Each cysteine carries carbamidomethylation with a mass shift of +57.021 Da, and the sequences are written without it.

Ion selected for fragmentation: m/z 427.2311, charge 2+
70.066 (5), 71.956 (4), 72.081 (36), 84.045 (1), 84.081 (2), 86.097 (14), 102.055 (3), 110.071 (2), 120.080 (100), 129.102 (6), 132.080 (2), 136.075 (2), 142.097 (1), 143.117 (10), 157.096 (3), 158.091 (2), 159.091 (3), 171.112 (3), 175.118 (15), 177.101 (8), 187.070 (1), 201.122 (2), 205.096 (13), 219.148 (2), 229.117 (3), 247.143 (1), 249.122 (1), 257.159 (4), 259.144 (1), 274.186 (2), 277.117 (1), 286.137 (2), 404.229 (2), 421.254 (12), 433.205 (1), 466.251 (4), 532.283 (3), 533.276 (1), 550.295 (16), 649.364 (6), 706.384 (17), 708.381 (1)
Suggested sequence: FGVEFVR (0.99)
Molecular formula: C41H60N10O10 | Mass error: -2.0 ppm | Protein: PilZ domain-containing protein (NITMOv2_1315, A0A0K2G9W6) | Location: 78-84 | Taxon: Nitrospira moscoviensis
Assigned peaks: {"175.12": "y1", "274.19": "y2", "421.25": "y3", "550.30": "y4", "649.36": "y5", "706.38": "y6", "205.10": "b2", "433.21": "b4", "158.09": "y1-NH3", "257.16": "y2-NH3", "404.23": "y3-NH3", "532.28": "y4-H2O", "177.10": "a2", "129.10": "internal-GV-CO", "157.10": "internal-GV", "201.12": "internal-VE-CO", "219.15": "internal-FV-CO", "229.12": "internal-VE", "247.14": "internal-FV", "249.12": "internal-EF-CO", "277.12": "internal-EF", "286.14": "internal-GVE", "72.08": "imm(V)", "84.05": "imm(E-H2O)", "102.06": "imm(E)", "120.08": "imm(F)"}

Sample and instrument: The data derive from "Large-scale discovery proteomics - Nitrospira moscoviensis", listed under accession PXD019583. Organism of origin: Nitrospira moscoviensis. Recorded for this sample: run type: fraction series; strain: M-1; genome: NZ_CP011801.1; material: cells; medium: NOB mineral salts medium with nitrite; setting: membrane bioreactor, steady state; extract: soluble protein fraction, high pH reversed-phase fractionated; fraction: high pH fraction 6. Digestion: trypsin. The instrument in this experiment was Q Exactive.